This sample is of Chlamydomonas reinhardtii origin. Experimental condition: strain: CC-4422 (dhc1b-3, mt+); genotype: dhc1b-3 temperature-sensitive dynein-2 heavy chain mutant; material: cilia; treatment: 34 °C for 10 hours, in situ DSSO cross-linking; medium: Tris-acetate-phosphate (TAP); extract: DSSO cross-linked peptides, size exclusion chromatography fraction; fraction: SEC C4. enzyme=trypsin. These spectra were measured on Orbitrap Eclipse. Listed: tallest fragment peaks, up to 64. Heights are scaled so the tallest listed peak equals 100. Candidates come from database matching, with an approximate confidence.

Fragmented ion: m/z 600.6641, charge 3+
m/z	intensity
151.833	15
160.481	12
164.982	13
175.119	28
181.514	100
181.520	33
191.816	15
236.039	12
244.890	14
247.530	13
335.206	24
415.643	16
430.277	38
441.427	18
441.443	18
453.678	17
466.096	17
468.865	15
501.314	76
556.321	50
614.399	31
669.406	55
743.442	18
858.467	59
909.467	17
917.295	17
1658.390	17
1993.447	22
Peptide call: RSGGVVLC[Carbamidomethyl]LDELAAALR - confident
PTMs: carbamidomethylation on C8
Chemical formula: C76H134N24O24S
Theoretical neutral mass: 1798.9724 Da
Intensity explained: 48%
Bond coverage: 8 of 16
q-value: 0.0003
From protein: Nephrocystin 3-like N-terminal domain-containing protein (CHLRE_13g563700v5, A0A2K3CZ61)
Location: 230-246
Protein's organism: Chlamydomonas reinhardtii
Neutral mass: 1798.970 Da
Interpreted peaks:
151.833	15	?
160.481	12	?
164.982	13	?
175.119	28	y1+
181.514	100	?
181.520	33	?
191.816	15	?
236.039	12	?
244.890	14	?
247.530	13	?
335.206	24	b7++
415.643	16	?
430.277	38	y4+
441.427	18	?
441.443	18	?
453.678	17	?
466.096	17	?
468.865	15	?
501.314	76	y5+
556.321	50	b6+
614.399	31	y6+
669.406	55	b7+
743.442	18	y7+
858.467	59	y8+
909.467	17	?
917.295	17	?
1658.390	17	?
1993.447	22	?